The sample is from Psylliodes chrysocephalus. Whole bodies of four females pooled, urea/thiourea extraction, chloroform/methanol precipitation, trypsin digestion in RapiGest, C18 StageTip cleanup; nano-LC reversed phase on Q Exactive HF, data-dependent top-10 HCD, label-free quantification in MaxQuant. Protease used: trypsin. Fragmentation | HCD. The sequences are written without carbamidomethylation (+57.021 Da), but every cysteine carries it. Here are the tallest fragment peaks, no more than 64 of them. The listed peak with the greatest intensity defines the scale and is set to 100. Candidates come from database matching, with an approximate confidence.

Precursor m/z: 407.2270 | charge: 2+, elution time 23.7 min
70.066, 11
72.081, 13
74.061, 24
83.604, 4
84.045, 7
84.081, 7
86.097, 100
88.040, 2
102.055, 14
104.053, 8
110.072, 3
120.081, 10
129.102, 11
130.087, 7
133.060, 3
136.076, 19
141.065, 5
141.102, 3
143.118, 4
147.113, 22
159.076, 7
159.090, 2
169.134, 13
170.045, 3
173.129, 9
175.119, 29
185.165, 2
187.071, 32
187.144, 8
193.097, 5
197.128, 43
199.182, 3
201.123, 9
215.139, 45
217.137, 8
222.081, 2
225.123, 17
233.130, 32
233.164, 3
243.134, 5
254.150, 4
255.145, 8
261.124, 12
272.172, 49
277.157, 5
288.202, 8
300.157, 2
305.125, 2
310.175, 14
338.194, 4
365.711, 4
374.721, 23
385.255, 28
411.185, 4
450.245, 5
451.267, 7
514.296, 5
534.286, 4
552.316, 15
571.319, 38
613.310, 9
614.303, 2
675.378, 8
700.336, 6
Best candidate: ELGEIPR, probability 98%
Error: +0.3 ppm
Explained intensity: 49%
Bond coverage: 5 of 6
From protein: Uncharacterized protein (PSYICH_LOCUS9389, A0A9P0GGN6)
Protein's organism: Psylliodes chrysocephalus
Measured neutral mass: 812.439 Da
Order not fixed by the main ion series: E1-L2
Ion assignments: [(70.066, "immonium P"), (84.045, "immonium E-H2O"), (86.097, "immonium L/I"), (102.055, "a1"), (159.076, "internal GE-CO"), (175.119, "y1"), (187.071, "internal GE"), (215.139, "a2"), (225.123, "b2-H2O"), (243.134, "b2"), (255.145, "y2-NH3"), (272.172, "y2"), (277.157, "y5-H2O^2+"), (300.157, "b3"), (385.255, "y3"), (411.185, "b4-H2O"), (514.296, "y4"), (571.319, "y5")]